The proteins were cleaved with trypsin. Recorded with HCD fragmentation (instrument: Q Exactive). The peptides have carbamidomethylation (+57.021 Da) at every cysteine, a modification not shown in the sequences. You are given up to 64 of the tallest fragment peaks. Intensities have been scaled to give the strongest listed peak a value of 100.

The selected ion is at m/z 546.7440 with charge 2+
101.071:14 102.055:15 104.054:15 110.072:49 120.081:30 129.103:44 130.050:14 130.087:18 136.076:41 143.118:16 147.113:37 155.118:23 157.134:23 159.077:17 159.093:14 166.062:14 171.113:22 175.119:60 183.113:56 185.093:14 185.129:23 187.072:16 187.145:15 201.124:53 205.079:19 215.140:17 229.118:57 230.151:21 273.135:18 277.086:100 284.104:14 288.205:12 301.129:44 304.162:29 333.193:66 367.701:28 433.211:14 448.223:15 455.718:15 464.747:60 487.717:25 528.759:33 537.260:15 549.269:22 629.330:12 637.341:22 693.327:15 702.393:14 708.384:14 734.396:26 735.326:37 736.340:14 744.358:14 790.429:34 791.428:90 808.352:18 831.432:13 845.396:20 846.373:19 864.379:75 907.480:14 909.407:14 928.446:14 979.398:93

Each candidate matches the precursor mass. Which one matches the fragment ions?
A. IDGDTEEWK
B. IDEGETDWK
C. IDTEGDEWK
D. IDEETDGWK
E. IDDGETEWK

IDEGETDWK, candidate B. Per candidate, the matched b and y ions number 5 for A, 8 for B, 5 for C, 6 for D and 5 for E.

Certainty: 0.95
Assignments:
| m/z | ion |
|---|---|
| 147.113 | y1 |
| 333.193 | y2 |
| 448.223 | y3 |
| 549.269 | y4 |
| 735.326 | y6 |
| 864.379 | y7 |
| 979.398 | y8 |
| 229.118 | b2 |
| 129.103 | y1-H2O |
| 130.087 | y1-NH3 |
| 846.373 | y7-H2O |
| 201.124 | a2 |
| 102.055 | Imm-E |
| 159.093 | Imm-W |